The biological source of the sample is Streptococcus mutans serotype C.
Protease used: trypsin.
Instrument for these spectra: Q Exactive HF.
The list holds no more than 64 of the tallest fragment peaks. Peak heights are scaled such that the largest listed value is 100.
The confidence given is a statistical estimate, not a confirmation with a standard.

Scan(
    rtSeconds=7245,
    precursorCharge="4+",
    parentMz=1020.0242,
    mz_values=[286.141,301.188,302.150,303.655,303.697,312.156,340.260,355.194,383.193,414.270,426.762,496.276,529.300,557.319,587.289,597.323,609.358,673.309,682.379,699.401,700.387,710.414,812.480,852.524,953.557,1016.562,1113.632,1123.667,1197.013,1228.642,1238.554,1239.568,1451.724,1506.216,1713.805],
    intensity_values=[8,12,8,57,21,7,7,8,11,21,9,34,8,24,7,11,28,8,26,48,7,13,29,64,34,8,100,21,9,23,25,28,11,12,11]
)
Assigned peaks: 301.188 is y3, 414.270 is y4, 529.300 is y5, 699.401 is y7, 812.480 is y8, 1016.562 is y10, 1113.632 is y11, 557.319 is y11^2, 1228.642 is y12, 340.260 is b3, 682.379 is y7-NH3, 286.141 is int. AVD, 302.150 is int. PGF, 312.156 is int. PVD, 383.193 is int. AVDP
Proposed peptides:
1) LILPVDSKEANAFADYTEVKDTEGAAVDPGFLGLDIGPK selected as M+1: low, 45%
2) LILPVDSKEAN(deam)AFADYTEVKDTEGAAVDPGFLGLDIGPK: very low, 10%
3) another sequence or form: low, 45%
The 1 Da shift has two readings: isotope or deamidation.